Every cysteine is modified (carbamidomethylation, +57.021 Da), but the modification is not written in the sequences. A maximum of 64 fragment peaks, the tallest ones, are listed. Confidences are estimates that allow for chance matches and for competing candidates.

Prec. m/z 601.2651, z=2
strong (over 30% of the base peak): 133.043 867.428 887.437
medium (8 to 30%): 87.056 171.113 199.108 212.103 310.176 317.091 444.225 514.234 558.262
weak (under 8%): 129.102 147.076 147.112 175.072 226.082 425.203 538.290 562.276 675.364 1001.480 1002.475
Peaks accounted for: 133.04 is immonium C(cam), 867.43 is y7, 317.09 is b3-H2O, 310.18 is y2, 558.26 is internal PTMLD, 514.23 is y8++, 129.10 is y1-H2O, 147.08 is a2, 175.07 is b2, 425.20 is y3, 147.11 is y1, 538.29 is y4
Call: SSCPTMLDYK - high
Chemical formula: C50H80N12O18S2 | Calculated mass: 1200.5155 Da | Precursor error: +0.1 ppm | Cleavages seen: 6 of 9 | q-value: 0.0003 | Protein match: Phosphoserine aminotransferase (serC, Q88M07) | Order not fixed by the main ion series: P4-M6

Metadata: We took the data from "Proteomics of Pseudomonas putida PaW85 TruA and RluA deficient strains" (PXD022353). The sample is from Pseudomonas putida KT2440. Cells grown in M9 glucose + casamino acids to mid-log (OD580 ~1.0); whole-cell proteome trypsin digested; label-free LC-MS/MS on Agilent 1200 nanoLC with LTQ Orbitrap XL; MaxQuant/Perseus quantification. The sample: strain: PaW85 (KT2440 isogenic); material: whole cells; genotype: rluA deletion; medium: M9 glucose + casamino acids; time: mid-log phase. The protease used was trypsin. The mass spectrometer used for acquisition was LTQ Orbitrap XL.